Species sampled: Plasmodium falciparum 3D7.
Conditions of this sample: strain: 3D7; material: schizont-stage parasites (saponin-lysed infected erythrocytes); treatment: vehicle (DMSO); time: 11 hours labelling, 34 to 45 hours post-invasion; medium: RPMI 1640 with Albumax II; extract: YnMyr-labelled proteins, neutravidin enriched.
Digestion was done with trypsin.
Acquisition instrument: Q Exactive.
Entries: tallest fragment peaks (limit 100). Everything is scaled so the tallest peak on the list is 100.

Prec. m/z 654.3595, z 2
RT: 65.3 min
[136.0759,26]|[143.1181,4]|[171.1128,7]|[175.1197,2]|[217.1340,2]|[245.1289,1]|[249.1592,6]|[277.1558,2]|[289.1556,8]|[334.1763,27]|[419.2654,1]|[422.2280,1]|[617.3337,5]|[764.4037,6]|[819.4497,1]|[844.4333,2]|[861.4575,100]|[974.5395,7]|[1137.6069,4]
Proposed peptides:
- AVYLPFTNNLR (confidence 99%)
Modified residues: none; Molecular formula: C61H94N16O16; Bonds covered: 6 of 10; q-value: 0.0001; Source protein: Aminopeptidase N (M1AAP, O96935); Protein's organism: Plasmodium falciparum; Observed mass: 1306.704 Da; Residues whose order the peaks leave open: A1-V2, T7-L10
Ion assignments:
- 136.0759: imm(Y)
- 143.1181: a2
- 171.1128: b2
- 175.1197: y1
- 217.1340: internal-PF-CO
- 245.1289: internal-PF
- 249.1592: internal-YL-CO
- 277.1558: internal-YL
- 334.1763: b3
- 422.2280: y7-H2O²⁺
- 617.3337: y5
- 764.4037: y6
- 844.4333: y7-NH3
- 861.4575: y7
- 974.5395: y8
- 1137.6069: y9